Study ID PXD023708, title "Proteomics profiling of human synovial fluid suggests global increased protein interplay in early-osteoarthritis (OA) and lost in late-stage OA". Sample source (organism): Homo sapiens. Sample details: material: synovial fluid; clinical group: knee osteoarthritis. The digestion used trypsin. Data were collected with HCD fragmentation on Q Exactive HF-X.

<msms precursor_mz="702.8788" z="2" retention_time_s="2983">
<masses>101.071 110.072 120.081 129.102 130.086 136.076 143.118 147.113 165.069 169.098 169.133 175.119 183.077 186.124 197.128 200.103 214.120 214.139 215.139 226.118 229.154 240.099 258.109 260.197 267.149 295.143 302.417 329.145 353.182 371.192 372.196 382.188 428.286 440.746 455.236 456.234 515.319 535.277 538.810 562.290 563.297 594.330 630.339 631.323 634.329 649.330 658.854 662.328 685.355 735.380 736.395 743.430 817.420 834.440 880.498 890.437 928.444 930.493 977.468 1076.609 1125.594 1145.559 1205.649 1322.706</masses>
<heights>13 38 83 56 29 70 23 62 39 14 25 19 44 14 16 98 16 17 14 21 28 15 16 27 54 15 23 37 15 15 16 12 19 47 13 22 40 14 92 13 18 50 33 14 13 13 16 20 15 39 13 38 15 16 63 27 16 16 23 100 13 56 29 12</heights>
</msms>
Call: AQEPVHLDSPAIK (prob. 99%)
Elemental formula: C62H101N17O20
Cleavages seen: 9 of 12
Peptide ends: one end was not made by the enzyme
Residues whose order the peaks leave open: A1-Q2, P4-V5, P10-A11
Fragment matches:
- Q immonium, 101.071
- H immonium, 110.072
- y1-H2O, 129.102
- y1-NH3, 130.086
- y1, 147.113
- internal-PA, 169.098
- internal-PV-CO, 169.133
- b2-NH3, 183.077
- internal-PV, 197.128
- b2, 200.103
- internal-QE-H2O, 240.099
- internal-QE, 258.109
- y2, 260.197
- b3, 329.145
- y4, 428.286
- y8++, 440.746
- y5, 515.319
- y10++, 538.810
- y11-H2O++, 594.330
- y6, 630.339
- a6, 634.329
- internal-PVHLDS, 649.330
- b6, 662.328
- y7, 743.430
- b8, 890.437
- b9, 977.468
- y10, 1076.609
- b11, 1145.559
- y11, 1205.649